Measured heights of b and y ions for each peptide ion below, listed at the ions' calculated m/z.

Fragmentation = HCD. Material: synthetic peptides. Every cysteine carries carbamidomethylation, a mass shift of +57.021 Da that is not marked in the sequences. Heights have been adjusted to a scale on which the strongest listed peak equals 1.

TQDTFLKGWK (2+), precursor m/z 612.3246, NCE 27
<peaks>
m/z 147.113 intensité 0.16 y1
m/z 230.114 intensité 0.52 b2
m/z 333.192 intensité 0.04 y2
m/z 345.140 intensité 0.20 b3
m/z 390.214 intensité 0.20 y3
m/z 446.188 intensité 0.04 b4
m/z 497.771 intensité 0.08 y8^2
m/z 518.309 intensité 0.12 y4
m/z 561.801 intensité 0.17 y9^2
m/z 593.257 intensité 0.04 b5
m/z 631.393 intensité 0.11 y5
m/z 706.341 intensité 0.05 b6
m/z 778.461 intensité 0.14 y6
m/z 879.509 intensité 0.26 y7
m/z 891.457 intensité 0.03 b8
m/z 994.536 intensité 1.00 y8
m/z 1077.536 intensité 0.07 b9
m/z 1122.594 intensité 0.01 y9
</peaks>

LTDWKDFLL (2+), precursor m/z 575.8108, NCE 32
<peaks>
m/z 132.102 intensité 0.62 y1
m/z 215.139 intensité 0.68 b2
m/z 245.186 intensité 0.18 y2
m/z 330.166 intensité 0.19 b3
m/z 453.721 intensité 0.10 b7^2
m/z 516.245 intensité 0.09 b4
m/z 635.376 intensité 0.31 y5
m/z 759.367 intensité 0.31 b6
m/z 821.456 intensité 0.39 y6
m/z 906.436 intensité 1.00 b7
m/z 936.483 intensité 0.50 y7
m/z 1019.520 intensité 0.29 b8
m/z 1037.530 intensité 0.32 y8
</peaks>

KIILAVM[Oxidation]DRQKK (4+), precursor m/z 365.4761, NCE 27
<peaks>
m/z 147.113 intensité 0.11 y1
m/z 242.186 intensité 0.06 b2
m/z 275.208 intensité 0.02 y2
m/z 280.187 intensité 0.01 y4^2
m/z 307.504 intensité 0.04 y7^3
m/z 331.183 intensité 0.05 y8^3
m/z 337.701 intensité 0.03 y5^2
m/z 355.270 intensité 0.56 b3
m/z 368.878 intensité 0.02 y9^3
m/z 411.219 intensité 0.36 y6^2
m/z 460.753 intensité 0.64 y7^2
m/z 468.354 intensité 0.23 b4
m/z 496.271 intensité 1.00 y8^2
m/z 539.392 intensité 0.10 b5
m/z 552.813 intensité 0.16 y9^2
m/z 559.367 intensité 0.05 y4
m/z 674.394 intensité 0.03 y5
m/z 821.430 intensité 0.03 y6
</peaks>

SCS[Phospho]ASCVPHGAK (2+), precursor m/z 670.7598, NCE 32
<peaks>
m/z 147.113 intensité 0.08 y1
m/z 218.150 intensité 0.04 y2
m/z 248.070 intensité 0.03 b2
m/z 275.171 intensité 0.25 y3
m/z 412.230 intensité 0.10 y4
m/z 415.068 intensité 0.06 b3
m/z 428.211 intensité 0.03 y8^2
m/z 463.729 intensité 0.02 y9^2
m/z 486.105 intensité 0.02 b4
m/z 509.283 intensité 1.00 y5
m/z 608.352 intensité 0.14 y6
m/z 768.382 intensité 0.24 y7
m/z 855.414 intensité 0.60 y8
m/z 926.451 intensité 0.43 y9
m/z 1066.348 intensité 0.01 b9
</peaks>

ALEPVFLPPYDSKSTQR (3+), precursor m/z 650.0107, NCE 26
<peaks>
m/z 185.128 intensité 0.24 b2
m/z 314.171 intensité 0.07 b3
m/z 353.696 intensité 0.03 y6^2
m/z 491.257 intensité 0.02 y4
m/z 541.267 intensité 0.04 y9^2
m/z 589.794 intensité 1.00 y10^2
m/z 646.336 intensité 0.15 y11^2
m/z 657.361 intensité 0.01 b6
m/z 706.384 intensité 0.02 y6
m/z 719.870 intensité 0.22 y12^2
m/z 769.404 intensité 0.05 y13^2
m/z 817.930 intensité 0.33 y14^2
m/z 882.452 intensité 0.04 y15^2
m/z 1081.527 intensité 0.04 y9
m/z 1178.580 intensité 0.22 y10
m/z 1291.664 intensité 0.01 y11
</peaks>

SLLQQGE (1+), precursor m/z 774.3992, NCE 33
<peaks>
m/z 148.060 intensité 0.20 y1
m/z 201.123 intensité 1.00 b2
m/z 205.082 intensité 0.32 y2
m/z 314.207 intensité 0.46 b3
m/z 333.140 intensité 0.43 y3
m/z 442.266 intensité 0.25 b4
m/z 461.199 intensité 0.18 y4
m/z 570.325 intensité 0.16 b5
m/z 574.283 intensité 0.06 y5
m/z 627.346 intensité 0.04 b6
</peaks>

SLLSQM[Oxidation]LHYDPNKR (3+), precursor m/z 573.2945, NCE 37
<peaks>
m/z 175.119 intensité 0.18 y1
m/z 201.123 intensité 0.36 b2
m/z 257.658 intensité 0.02 y4^2
m/z 303.214 intensité 0.02 y2
m/z 314.207 intensité 0.02 b3
m/z 465.233 intensité 0.13 y7^2
m/z 514.310 intensité 1.00 y4
m/z 521.775 intensité 0.04 y8^2
m/z 595.293 intensité 0.05 y9^2
m/z 629.337 intensité 0.11 y5
m/z 651.313 intensité 0.03 b11^2
m/z 659.322 intensité 0.02 y10^2
m/z 702.838 intensité 0.17 y11^2
m/z 759.380 intensité 0.10 y12^2
m/z 792.400 intensité 0.23 y6
m/z 929.459 intensité 0.21 y7
m/z 1042.543 intensité 0.07 y8
m/z 1189.578 intensité 0.01 y9
</peaks>

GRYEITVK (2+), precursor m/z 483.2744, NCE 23
<peaks>
m/z 147.113 intensité 0.64 y1
m/z 214.130 intensité 0.04 b2
m/z 246.181 intensité 0.22 y2
m/z 347.229 intensité 0.09 y3
m/z 360.687 intensité 0.08 b6^2
m/z 460.313 intensité 0.12 y4
m/z 506.236 intensité 0.22 b4
m/z 619.320 intensité 0.17 b5
m/z 720.367 intensité 0.60 b6
m/z 752.419 intensité 0.04 y6
m/z 819.436 intensité 1.00 b7
</peaks>

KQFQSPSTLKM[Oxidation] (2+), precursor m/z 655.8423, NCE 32
<peaks>
m/z 166.053 intensité 0.80 y1
m/z 257.161 intensité 0.18 b2
m/z 294.148 intensité 0.90 y2
m/z 404.229 intensité 0.10 b3
m/z 407.232 intensité 0.18 y3
m/z 508.280 intensité 0.10 y4
m/z 509.272 intensité 0.05 b9^2
m/z 532.288 intensité 0.10 b4
m/z 591.795 intensité 0.08 y10^2
m/z 619.320 intensité 0.26 b5
m/z 692.365 intensité 0.44 y6
m/z 779.397 intensité 0.38 y7
m/z 803.405 intensité 0.13 b7
m/z 904.452 intensité 0.38 b8
m/z 907.455 intensité 0.10 y8
m/z 1017.536 intensité 1.00 b9
m/z 1054.524 intensité 0.54 y9
m/z 1145.631 intensité 0.21 b10
m/z 1182.582 intensité 0.15 y10
</peaks>

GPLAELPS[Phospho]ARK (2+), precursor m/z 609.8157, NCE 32
<peaks>
m/z 147.113 intensité 0.07 y1
m/z 155.081 intensité 1.00 b2
m/z 268.166 intensité 0.69 b3
m/z 303.214 intensité 0.05 y2
m/z 339.203 intensité 0.35 b4
m/z 374.251 intensité 0.16 y3
m/z 468.245 intensité 0.33 b5
m/z 541.249 intensité 0.05 y4
m/z 581.329 intensité 0.31 b6
m/z 638.302 intensité 0.20 y5
m/z 751.386 intensité 0.18 y6
m/z 880.429 intensité 0.11 y7
m/z 951.466 intensité 0.26 y8
m/z 1064.550 intensité 0.11 y9
</peaks>

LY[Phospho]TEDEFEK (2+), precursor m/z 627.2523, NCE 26
<peaks>
m/z 147.113 intensité 0.18 y1
m/z 276.155 intensité 0.07 y2
m/z 357.121 intensité 0.75 b2
m/z 398.672 intensité 0.05 y6^2
m/z 423.224 intensité 0.09 y3
m/z 458.169 intensité 0.13 b3
m/z 552.266 intensité 0.11 y4
m/z 587.211 intensité 0.04 b4
m/z 667.293 intensité 0.14 y5
m/z 702.238 intensité 0.07 b5
m/z 796.336 intensité 0.34 y6
m/z 831.281 intensité 0.06 b6
m/z 897.384 intensité 1.00 y7
m/z 1107.392 intensité 0.04 b8
m/z 1140.413 intensité 0.43 y8
</peaks>

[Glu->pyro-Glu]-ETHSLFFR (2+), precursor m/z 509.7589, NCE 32
<peaks>
m/z 175.119 intensité 0.18 y1
m/z 322.187 intensité 0.17 y2
m/z 350.146 intensité 0.37 b3
m/z 403.719 intensité 0.39 y6^2
m/z 437.178 intensité 0.28 b4
m/z 454.243 intensité 0.03 y7^2
m/z 469.256 intensité 0.45 y3
m/z 550.262 intensité 0.10 b5
m/z 582.340 intensité 0.42 y4
m/z 669.372 intensité 1.00 y5
m/z 697.330 intensité 0.08 b6
m/z 806.431 intensité 0.06 y6
m/z 844.399 intensité 0.01 b7
</peaks>

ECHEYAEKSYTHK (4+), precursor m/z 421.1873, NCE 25
<peaks>
m/z 147.113 intensité 0.14 y1
m/z 193.113 intensité 0.02 y3^2
m/z 274.645 intensité 0.02 y4^2
m/z 278.595 intensité 0.02 b4^2
m/z 284.172 intensité 0.16 y2
m/z 318.161 intensité 0.14 y5^2
m/z 321.835 intensité 0.05 y8^3
m/z 376.189 intensité 0.04 y9^3
m/z 382.208 intensité 0.16 y6^2
m/z 385.219 intensité 0.23 y3
m/z 427.139 intensité 0.09 b3
m/z 446.730 intensité 0.30 y7^2
m/z 464.890 intensité 0.20 y11^3
m/z 482.248 intensité 1.00 y8^2
m/z 512.546 intensité 0.38 b12^3
m/z 518.233 intensité 0.23 y12^3
m/z 548.283 intensité 0.11 y4
m/z 556.182 intensité 0.04 b4
m/z 563.780 intensité 0.09 y9^2
m/z 628.301 intensité 0.04 y10^2
m/z 635.315 intensité 0.29 y5
m/z 763.410 intensité 0.07 y6
m/z 790.282 intensité 0.04 b6
</peaks>